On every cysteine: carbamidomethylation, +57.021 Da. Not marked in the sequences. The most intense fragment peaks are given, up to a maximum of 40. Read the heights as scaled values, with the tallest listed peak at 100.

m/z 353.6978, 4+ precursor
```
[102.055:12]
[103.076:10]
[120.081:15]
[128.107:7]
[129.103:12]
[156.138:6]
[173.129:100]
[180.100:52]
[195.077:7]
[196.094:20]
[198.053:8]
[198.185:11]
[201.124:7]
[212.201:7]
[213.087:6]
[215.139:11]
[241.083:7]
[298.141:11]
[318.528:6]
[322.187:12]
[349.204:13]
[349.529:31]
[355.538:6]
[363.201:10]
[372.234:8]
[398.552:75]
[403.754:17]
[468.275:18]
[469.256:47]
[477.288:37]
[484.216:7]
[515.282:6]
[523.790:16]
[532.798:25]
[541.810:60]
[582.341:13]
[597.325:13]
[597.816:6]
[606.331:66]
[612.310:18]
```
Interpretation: SLEESRKIFRF - 0.99
Modified residues: none
Error: +0.1 ppm
Explained intensity: 49%
Identified fragments:
mz,ion
322.19,y(2)+
469.26,y(3)+
582.34,y(4)+
477.29,y(7)++
318.53,y(7)+++
541.81,y(8)++
606.33,y(9)++
201.12,b(2)+
597.33,y(9)-H2O++
597.82,y(9)-NH3++
173.13,a(2)+
372.23,internal SRK
102.06,imm. E
120.08,imm. F

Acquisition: The sample derives from Homo sapiens. Sample details: method: Q Exactive, LC-MS/MS. Precursors were fragmented using HCD.